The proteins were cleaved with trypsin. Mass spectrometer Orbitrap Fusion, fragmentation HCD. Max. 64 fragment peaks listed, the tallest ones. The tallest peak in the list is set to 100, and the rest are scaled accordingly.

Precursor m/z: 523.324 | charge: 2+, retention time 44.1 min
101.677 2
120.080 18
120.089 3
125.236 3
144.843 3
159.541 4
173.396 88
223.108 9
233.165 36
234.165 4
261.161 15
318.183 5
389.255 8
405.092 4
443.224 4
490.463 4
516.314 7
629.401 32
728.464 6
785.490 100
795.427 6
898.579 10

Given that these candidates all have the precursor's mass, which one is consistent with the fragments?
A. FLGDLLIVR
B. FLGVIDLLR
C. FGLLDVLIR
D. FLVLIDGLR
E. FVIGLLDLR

Answer: B, FLGVIDLLR.

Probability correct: 0.99
Ions assigned: 785.49 (y7); 233.17 (a2); 629.40 (y5); 120.08 (immonium F); 261.16 (b2); 898.58 (y8); 516.31 (y4); 728.46 (y6); 318.18 (b3)